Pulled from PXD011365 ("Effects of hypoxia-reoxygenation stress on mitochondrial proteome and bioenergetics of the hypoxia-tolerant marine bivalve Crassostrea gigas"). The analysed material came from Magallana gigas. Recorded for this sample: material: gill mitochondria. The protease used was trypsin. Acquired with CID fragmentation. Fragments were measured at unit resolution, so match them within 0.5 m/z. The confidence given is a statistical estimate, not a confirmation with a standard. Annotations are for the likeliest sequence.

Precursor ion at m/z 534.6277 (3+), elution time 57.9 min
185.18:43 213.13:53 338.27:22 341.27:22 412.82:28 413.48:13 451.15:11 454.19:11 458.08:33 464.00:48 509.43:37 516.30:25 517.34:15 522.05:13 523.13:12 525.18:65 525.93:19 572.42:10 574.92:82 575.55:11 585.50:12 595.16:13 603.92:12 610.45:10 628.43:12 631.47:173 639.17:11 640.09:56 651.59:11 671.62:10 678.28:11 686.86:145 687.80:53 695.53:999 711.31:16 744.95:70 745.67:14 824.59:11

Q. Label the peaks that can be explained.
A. a2 at 185.18; b2 at 213.13; b3 at 341.27; y11 3+ at 464.00; y8 2+ at 509.43; y9 2+ at 574.92; y10 2+ at 631.47; y11 2+ at 695.53; y12 2+ at 744.95

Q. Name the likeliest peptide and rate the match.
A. IVQIMAEELKWNK [firm]

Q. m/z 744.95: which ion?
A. The signal at m/z 744.95 is annotated y12 2+: the last 12 residues (VQIMAEELKWNK), charge 2+.